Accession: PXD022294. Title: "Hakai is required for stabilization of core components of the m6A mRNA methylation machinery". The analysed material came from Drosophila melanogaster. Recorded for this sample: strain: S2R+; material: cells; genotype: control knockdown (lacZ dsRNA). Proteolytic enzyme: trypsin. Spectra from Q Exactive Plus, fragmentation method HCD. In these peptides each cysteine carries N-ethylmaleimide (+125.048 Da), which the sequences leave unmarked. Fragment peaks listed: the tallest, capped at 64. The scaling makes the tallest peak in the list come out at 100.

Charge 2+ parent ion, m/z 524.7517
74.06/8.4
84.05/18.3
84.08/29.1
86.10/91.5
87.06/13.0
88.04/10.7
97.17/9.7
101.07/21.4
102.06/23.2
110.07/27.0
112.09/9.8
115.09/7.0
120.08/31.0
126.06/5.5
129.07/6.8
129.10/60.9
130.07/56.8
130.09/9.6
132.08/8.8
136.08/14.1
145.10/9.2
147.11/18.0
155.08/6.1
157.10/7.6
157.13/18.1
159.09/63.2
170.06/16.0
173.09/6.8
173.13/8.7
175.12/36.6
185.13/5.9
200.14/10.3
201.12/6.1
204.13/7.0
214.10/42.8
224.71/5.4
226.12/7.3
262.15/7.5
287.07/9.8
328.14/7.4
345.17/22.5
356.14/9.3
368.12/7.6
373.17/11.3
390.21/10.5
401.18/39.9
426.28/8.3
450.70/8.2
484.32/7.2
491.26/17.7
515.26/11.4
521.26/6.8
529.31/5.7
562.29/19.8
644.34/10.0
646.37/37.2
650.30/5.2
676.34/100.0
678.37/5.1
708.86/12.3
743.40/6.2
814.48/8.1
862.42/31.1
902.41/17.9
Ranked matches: {"WWNATQSR": "confident, 99%"}
Calculated monoisotopic mass: 1047.4886 Da
Error: +0.2 ppm
Share of listed intensity explained: 33%
Neutral mass: 1047.489 Da
Order taken from the database: none
Fragment matches: y1 at 175.12; y2 at 262.15; y3 at 390.21; y4 at 491.26; y5 at 562.29; y6 at 676.34; y7 at 862.42; b2 at 373.17; a2 at 345.17; immonium T at 74.06; immonium Q-NH3 at 84.05; immonium N at 87.06; immonium Q at 101.07; immonium R-NH3 at 112.09; immonium W at 159.09